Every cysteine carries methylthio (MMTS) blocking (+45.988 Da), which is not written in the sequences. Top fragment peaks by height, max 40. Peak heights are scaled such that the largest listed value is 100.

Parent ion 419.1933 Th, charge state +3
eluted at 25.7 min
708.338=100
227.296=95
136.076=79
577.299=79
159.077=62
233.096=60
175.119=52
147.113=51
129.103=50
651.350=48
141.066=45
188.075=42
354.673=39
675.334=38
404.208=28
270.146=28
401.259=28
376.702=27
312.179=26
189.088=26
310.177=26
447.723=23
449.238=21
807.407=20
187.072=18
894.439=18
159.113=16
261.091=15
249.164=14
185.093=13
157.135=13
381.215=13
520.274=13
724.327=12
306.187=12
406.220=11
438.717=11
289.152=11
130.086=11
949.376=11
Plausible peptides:
1. METSVMGAHHR [firm, 99%]
PTMs: none
Monoisotopic mass: 1254.5598 Da
Mass error: -1.3 ppm
Matched intensity: 40%
Neutral mass: 1254.558 Da
Order taken from the database: M1-E2
Annotated peaks: 175.119 (y1), 233.096 (a2), 261.091 (b2), 289.152 (y5++), 312.179 (y2), 354.673 (y6++), 404.208 (y7++), 438.717 (y8-H2O++), 447.723 (y8++), 449.238 (y3), 520.274 (y4), 577.299 (y5), 708.338 (y6), 807.407 (y7), 894.439 (y8)

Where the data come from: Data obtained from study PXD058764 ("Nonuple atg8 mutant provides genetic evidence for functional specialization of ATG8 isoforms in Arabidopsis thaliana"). The sample is from Arabidopsis thaliana. Conditions of this sample: strain: Col-0; material: seedlings, 7-day-old; extract: streptavidin pull-down of biotinylated proteins, on-bead trypsin digest. The peptides come from proteins digested with trypsin. Instrument and fragmentation method: Orbitrap Exploris 480, HCD.